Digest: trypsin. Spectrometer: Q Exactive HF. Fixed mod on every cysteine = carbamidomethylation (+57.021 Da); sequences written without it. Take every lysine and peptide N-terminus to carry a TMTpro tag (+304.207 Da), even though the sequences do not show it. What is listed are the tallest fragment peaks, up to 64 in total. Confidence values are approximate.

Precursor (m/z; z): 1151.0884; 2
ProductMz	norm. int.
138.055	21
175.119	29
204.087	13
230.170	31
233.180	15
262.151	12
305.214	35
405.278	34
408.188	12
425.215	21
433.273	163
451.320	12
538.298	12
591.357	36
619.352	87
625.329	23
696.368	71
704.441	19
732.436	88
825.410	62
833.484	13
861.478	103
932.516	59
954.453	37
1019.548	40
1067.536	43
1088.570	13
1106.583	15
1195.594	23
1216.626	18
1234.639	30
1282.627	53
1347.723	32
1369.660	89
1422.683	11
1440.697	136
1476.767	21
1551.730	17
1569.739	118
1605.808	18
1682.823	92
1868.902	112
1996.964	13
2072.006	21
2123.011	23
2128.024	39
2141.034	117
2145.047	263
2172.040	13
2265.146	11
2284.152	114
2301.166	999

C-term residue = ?
Arginine, written R.

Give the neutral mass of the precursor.
First m/z − 1.00728, then × 2: 2300.162 Da.

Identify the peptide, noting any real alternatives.
QWLEASSQLEEASIYSR, probability 99%

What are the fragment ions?
| m/z | ion |
|---|---|
| 175.12 | y1 |
| 262.15 | y2 |
| 425.22 | y3 |
| 538.30 | y4 |
| 625.33 | y5 |
| 696.37 | y6 |
| 825.41 | y7 |
| 954.45 | y8 |
| 1067.54 | y9 |
| 1195.59 | y10 |
| 1282.63 | y11 |
| 1369.66 | y12 |
| 1440.70 | y13 |
| 1569.74 | y14 |
| 1682.82 | y15 |
| 1868.90 | y16 |
| 433.27 | b1 |
| 619.35 | b2 |
| 732.44 | b3 |
| 861.48 | b4 |
| 932.52 | b5 |
| 1019.55 | b6 |
| 1106.58 | b7 |
| 1234.64 | b8 |
| 1347.72 | b9 |
| 1476.77 | b10 |
| 1605.81 | b11 |
| 408.19 | y3-NH3 |
| 1422.68 | y13-H2O |
| 1551.73 | y14-H2O |
| 1088.57 | b7-H2O |
| 1216.63 | b8-H2O |
| 405.28 | a1 |
| 591.36 | a2 |
| 704.44 | a3 |
| 833.48 | a4 |
| 2301.17 | precursor |
| 305.21 | tag ion |

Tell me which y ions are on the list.
y1, y2, y3, y4, y5, y6, y7, y8, y9, y10, y11, y12, y13, y14, y15 and y16.

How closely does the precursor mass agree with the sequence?
Theoretical m/z 1151.0877; mass error +0.6 ppm.

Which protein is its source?
Phosphatidylserine lipase ABHD16A (Abhd16a, Q6MG55), residues 472 to 488 (not unique: other genes encoding it, 1).

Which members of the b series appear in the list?
b1, b2, b3, b4, b5, b6, b7, b8, b9, b10 and b11.